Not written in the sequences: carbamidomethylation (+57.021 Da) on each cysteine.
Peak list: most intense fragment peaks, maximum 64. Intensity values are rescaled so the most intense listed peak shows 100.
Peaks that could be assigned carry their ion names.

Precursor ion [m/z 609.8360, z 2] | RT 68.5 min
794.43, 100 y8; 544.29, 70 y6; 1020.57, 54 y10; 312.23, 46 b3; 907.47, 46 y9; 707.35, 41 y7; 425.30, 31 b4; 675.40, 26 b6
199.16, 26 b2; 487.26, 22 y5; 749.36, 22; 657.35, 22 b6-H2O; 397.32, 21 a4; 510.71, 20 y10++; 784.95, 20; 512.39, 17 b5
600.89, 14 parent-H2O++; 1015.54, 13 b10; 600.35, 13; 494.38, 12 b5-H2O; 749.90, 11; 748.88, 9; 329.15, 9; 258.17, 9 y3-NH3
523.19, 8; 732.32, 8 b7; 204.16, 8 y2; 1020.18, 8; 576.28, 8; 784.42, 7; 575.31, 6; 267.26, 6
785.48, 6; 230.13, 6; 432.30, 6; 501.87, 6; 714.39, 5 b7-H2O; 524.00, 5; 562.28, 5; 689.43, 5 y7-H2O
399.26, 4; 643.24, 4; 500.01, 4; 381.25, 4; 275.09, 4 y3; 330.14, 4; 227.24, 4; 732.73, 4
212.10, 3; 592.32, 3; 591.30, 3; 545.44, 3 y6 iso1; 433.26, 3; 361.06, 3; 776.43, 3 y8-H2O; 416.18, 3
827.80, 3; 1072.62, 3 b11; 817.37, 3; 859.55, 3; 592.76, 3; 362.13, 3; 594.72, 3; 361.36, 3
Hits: {"VVLISYGPDAGK": "confident"}
Molecular formula: C56H91N13O17; Calculated mass: 1217.6656 Da; Bond coverage: 9 of 11; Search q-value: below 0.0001; Protein's organism: Prymnesium parvum; Precursor neutral mass: 1217.657 Da

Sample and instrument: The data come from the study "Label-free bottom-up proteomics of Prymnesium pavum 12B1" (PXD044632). The specimen is from Prymnesium parvum. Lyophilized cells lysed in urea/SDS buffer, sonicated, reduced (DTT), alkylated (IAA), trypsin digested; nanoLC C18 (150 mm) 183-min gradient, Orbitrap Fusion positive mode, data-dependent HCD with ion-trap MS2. Sample conditions: strain: 12B1; material: lyophilized cell pellet; extract: tryptic peptides (urea/SDS lysate). The protein sample was treated with trypsin for digestion. Setup: Orbitrap Fusion, CID. MS2 resolution: low (0.5 m/z tolerance).